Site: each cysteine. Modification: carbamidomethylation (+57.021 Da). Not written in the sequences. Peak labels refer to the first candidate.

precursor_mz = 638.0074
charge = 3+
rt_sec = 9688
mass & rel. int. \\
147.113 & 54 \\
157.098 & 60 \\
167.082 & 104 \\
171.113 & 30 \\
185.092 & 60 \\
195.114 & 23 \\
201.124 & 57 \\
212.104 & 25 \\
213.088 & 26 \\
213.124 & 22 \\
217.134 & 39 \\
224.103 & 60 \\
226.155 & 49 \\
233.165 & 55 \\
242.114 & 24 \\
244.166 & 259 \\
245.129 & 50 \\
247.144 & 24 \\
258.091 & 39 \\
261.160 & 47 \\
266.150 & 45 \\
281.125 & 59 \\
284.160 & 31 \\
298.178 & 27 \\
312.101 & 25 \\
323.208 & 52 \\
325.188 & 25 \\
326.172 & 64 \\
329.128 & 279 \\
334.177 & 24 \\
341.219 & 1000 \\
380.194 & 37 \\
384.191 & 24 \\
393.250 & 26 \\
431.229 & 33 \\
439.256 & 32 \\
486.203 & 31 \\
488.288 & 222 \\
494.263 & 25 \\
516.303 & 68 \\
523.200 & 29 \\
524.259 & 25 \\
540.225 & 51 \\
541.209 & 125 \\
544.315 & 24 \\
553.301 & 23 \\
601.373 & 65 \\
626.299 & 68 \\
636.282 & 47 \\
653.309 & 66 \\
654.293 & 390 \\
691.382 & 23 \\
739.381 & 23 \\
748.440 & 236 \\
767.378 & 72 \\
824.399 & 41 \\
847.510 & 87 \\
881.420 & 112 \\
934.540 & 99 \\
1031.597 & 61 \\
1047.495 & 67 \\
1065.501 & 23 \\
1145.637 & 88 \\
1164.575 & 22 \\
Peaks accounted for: {"y3+": 341.219, "b6+": 654.293, "b3+": 329.128, "y2+": 244.166, "y6+": 748.440, "y4+": 488.288, "b5+": 541.209, "b9+": 881.420, "internal PS-H2O": 167.082, "y8+": 934.540, "y11+": 1145.637, "y7+": 847.510, "b7+": 767.378, "y9++": 516.303, "a6+": 626.299, "b11-H2O+": 1047.495, "y5+": 601.373, "internal PN[+0.9840]L": 326.172, "y9+": 1031.597, "internal PS": 185.092, "internal PS-CO": 157.098, "internal GPS-H2O": 224.103, "internal FI-CO": 233.165, "y1+": 147.113, "y3-H2O+": 323.208, "internal FP": 245.129, "y2-H2O+": 226.155, "internal FI": 261.160, "b6-H2O+": 636.282, "internal PAP": 266.150, "b8+": 824.399, "b2+": 258.091, "internal FP-CO": 217.134, "internal PSVF": 431.229, "internal PN[+0.9840]LL": 439.256, "internal PSV": 284.160, "y3++": 171.113, "b5-H2O+": 523.200, "internal PN[+0.9840]": 213.088, "internal PAPN[+0.9840]L": 494.263, "internal GGP": 212.104, "internal LGGP": 325.188, "internal PSVFI": 544.315, "internal VF": 247.144, "internal SVF": 334.177, "internal GPS": 242.114, "a7+": 739.381, "internal PSVFIF": 691.382, "b11+": 1065.501, "internal PP": 195.114, "internal PN[+0.9840]LLGG": 553.301, "b12+": 1164.575}
Proposed sequence: CPAPN[+0.9840]LLGGPSVFIFPPK (fairly high)
Modifications: deamidation on N5; Molecular formula: C91H138N20O23S; Matched intensity: 91%; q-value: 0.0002; Precursor neutral mass: 1911.000 Da; Order not fixed by the main ion series: C1-P2, P4-N5

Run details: Digestion enzyme: trypsin. The fragmentation method was HCD, and the measurements were made on Q Exactive HF.